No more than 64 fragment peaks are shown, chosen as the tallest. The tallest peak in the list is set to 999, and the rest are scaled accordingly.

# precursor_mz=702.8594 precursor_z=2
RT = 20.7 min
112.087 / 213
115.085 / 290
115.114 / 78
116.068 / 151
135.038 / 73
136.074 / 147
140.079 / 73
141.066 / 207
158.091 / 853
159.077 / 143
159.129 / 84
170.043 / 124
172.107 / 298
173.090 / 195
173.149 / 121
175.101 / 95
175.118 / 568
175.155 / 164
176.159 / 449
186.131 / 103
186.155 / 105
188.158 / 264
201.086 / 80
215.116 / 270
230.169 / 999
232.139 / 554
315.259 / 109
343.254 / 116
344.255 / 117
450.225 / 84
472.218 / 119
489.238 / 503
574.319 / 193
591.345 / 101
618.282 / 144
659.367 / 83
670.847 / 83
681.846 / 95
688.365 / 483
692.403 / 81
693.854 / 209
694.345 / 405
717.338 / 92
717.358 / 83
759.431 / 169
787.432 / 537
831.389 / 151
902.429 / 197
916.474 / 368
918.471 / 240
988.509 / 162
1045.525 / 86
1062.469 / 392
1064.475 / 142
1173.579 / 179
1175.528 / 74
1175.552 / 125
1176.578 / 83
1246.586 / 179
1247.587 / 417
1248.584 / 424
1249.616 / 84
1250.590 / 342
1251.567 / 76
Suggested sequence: (tmt)-LC(cam)ANVEAGEGR, 0.99
Modified residues: a TMT 6/10/11-plex tag on the N-terminus and carbamidomethylation on C2
Elemental formula: C54[13C]4H98N17[15N]O20S
Mass error: +0.9 ppm
Intensity explained: 54%
Backbone bonds with an ion: 8 of 10
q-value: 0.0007
Assigned peaks: 112.087 is imm(R-NH3), 158.091 is y1-NH3+, 175.118 is y1+, 201.086 is internal-EA, 215.116 is y2-NH3+, 230.169 is cleaved tag, 232.139 is y2+, 315.259 is a1+, 343.254 is b1+, 472.218 is y5-NH3+, 489.238 is y5+, 574.319 is b3+, 618.282 is y6+, 688.365 is b4+, 693.854 is precursor-H2O++, 694.345 is precursor-NH3++, 717.358 is y7+, 787.432 is b5+, 831.389 is y8+, 902.429 is y9+, 916.474 is b6+, 1062.469 is y10+, 1173.579 is b9+

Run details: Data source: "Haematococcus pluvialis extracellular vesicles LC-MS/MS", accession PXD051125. Recorded for this sample: organism: Haematococcus pluvialis; material: extracellular vesicles from culture medium; treatment: high light (350 µmol/m2/s) and sodium acetate (45 mM) stress; extract: exosome protein extraction kit, tryptic peptides; method: TMT labelling, HPLC fractionation, LC-MS/MS. Enzymatic digestion was performed using trypsin.